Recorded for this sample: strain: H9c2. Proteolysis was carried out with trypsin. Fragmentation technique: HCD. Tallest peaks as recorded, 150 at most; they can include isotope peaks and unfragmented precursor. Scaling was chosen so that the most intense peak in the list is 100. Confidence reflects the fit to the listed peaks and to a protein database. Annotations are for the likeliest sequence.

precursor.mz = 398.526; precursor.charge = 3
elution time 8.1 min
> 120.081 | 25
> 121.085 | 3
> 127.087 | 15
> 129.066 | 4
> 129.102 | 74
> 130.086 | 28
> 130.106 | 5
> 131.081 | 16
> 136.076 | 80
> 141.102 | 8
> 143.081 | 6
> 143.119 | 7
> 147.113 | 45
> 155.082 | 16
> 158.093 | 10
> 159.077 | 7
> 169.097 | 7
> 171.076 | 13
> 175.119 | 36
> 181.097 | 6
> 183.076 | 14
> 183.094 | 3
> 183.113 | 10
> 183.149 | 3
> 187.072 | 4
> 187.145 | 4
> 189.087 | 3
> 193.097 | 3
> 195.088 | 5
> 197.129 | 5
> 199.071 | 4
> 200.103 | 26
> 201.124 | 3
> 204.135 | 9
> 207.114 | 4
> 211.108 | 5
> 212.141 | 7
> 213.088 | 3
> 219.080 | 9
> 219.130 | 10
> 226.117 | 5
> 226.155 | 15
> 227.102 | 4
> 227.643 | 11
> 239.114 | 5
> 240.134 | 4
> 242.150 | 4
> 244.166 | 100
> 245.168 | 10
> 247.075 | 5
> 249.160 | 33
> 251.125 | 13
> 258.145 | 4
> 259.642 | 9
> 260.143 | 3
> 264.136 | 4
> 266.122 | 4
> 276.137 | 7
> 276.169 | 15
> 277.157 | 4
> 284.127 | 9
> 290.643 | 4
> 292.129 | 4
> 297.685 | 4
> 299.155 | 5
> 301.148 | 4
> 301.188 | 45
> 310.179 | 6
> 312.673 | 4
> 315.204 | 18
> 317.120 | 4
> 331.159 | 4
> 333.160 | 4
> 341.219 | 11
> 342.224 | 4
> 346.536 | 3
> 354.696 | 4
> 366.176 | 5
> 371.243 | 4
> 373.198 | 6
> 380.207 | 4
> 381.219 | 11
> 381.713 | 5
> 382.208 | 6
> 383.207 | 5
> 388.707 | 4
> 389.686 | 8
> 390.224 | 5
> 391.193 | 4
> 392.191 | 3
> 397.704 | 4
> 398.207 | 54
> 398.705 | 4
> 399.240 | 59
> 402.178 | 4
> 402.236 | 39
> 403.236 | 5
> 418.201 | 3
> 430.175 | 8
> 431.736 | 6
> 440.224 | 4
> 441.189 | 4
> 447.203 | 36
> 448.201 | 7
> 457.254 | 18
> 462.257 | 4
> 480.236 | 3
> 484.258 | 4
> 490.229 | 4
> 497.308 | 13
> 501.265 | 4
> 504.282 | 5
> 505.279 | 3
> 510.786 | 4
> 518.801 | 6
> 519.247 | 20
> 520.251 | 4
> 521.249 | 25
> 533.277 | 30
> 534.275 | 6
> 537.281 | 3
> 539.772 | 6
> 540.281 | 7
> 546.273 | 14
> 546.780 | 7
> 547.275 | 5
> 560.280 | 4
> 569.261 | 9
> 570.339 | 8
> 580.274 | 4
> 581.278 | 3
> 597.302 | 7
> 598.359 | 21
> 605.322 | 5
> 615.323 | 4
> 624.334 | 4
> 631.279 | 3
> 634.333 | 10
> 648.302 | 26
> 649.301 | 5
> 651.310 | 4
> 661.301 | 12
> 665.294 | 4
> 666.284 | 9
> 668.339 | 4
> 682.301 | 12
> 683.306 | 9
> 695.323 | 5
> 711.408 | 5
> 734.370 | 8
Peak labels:
mz,ion
147.11,y1
244.17,y2
315.20,y3
402.24,y4
533.28,y5
648.30,y6
276.14,b2
333.16,b3
447.20,b4
546.27,b5
661.30,b6
129.10,y1-H2O
130.09,y1-NH3
226.16,y2-H2O
631.28,y6-NH3
212.14,b2-CH4SO
383.21,b4-CH4SO
430.18,b4-NH3
597.30,b6-CH4SO
130.11,y1-H2O iso1
245.17,y2 iso1
403.24,y4 iso1
534.28,y5 iso1
547.28,b5 iso1
649.30,y6 iso1
Sequences that fit:
1. M[Oxidation]KGNVDMSAPK	99%
Mods: oxidation on M1
Molecular formula: C48H84N14O17S2
Intensity explained: 32%
Cleavages seen: 9 of 10
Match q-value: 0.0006
Neutral mass: 1192.556 Da
Order taken from the database: M1-K2